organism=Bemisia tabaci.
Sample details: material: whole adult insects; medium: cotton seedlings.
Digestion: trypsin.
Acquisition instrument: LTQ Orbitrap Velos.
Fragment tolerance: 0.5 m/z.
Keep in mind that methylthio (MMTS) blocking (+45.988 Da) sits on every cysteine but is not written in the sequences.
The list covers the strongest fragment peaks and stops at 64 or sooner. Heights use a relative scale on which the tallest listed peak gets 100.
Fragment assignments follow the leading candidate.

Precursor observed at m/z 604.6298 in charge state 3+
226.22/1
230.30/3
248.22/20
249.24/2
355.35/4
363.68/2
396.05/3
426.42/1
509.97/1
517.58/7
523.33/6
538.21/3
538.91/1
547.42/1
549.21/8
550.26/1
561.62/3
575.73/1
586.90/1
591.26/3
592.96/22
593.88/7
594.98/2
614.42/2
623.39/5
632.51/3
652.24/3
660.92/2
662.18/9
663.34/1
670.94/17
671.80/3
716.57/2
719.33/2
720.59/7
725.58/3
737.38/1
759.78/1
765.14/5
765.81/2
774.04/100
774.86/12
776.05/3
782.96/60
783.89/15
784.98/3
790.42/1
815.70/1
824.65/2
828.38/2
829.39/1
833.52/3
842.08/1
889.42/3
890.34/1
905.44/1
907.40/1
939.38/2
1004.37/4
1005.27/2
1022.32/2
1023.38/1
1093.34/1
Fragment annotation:
248.22: y2 +TK
549.21: y5 +GED
662.18: y6 +L
538.21: y10(2+)
670.94: y12(2+) +HQ
720.59: y13(2+) +V
1022.32: b9
632.51: b11(2+) +KL
725.58: b13(2+) +GE
782.96: b14(2+) +D
591.26: b5-18
889.42: b8-18
1004.37: b9-18
623.39: b11-18(2+)
774.04: b14-18(2+)
550.26: y5 M+1
663.34: y6 M+1
890.34: b8-18 M+1
1005.27: b9-18 M+1
1023.38: b9 M+1
Candidates, best first:
* EDQVHQGLDKLGEDTK | very high, 99%
Mods: none; Precursor error: -1.2 ppm; Share of listed intensity explained: 64%; Bonds covered: 8 of 15; From protein: Uncharacterized protein (BEMITA_LOCUS3668, A0A9P0A4H1); Location: 30-45; Protein's organism: Bemisia tabaci; Measured neutral mass: 1810.868 Da; Cleavage: one end was not made by the enzyme; Residues the ladder does not order: E1-Q3, H5-Q6, G7-D9, G12-E13, T15-K16